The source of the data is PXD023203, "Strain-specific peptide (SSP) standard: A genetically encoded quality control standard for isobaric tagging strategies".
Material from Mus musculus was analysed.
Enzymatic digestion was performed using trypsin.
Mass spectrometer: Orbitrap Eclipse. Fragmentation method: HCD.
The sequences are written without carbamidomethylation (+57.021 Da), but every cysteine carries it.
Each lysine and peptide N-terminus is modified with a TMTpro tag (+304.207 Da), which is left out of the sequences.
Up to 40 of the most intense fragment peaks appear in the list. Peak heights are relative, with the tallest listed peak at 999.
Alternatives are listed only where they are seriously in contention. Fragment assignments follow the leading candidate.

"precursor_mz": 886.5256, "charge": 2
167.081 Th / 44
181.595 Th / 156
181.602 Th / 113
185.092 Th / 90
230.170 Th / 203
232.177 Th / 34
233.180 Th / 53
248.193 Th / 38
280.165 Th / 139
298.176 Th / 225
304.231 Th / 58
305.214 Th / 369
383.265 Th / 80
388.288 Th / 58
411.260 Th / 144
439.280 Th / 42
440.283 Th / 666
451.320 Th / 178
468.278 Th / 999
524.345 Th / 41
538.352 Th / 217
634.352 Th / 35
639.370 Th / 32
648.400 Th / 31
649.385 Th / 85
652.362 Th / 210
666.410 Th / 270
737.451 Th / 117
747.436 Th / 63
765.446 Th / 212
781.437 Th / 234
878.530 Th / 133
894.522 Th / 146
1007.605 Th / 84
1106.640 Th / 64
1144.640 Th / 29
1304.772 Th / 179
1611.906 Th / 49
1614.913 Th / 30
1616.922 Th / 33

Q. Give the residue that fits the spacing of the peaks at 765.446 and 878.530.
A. Gap: 113.084 | Match: leucine or isoleucine (L/I) | Residue mass: 113.084

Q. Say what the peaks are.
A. 451.320 = y1+ | 538.352 = y2+ | 666.410 = y3+ | 781.437 = y4+ | 894.522 = y5+ | 1007.605 = y6+ | 1304.772 = y9+ | 468.278 = b1+ | 652.362 = b3+ | 765.446 = b4+ | 878.530 = b5+ | 1106.640 = b7+ | 648.400 = y3-H2O+ | 649.385 = y3-NH3+ | 634.352 = b3-H2O+ | 747.436 = b4-H2O+ | 440.283 = a1+ | 737.451 = a4+ | 167.081 = internal PS-H2O | 185.092 = internal PS | 280.165 = internal PSI-H2O | 298.176 = internal PSI | 411.260 = internal PSII | 524.345 = internal PSIII | 639.370 = internal PSIIID | 305.214 = tag ion

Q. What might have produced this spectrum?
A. YPSIIIDQSK
Conf.: 0.99
Other possibilities: none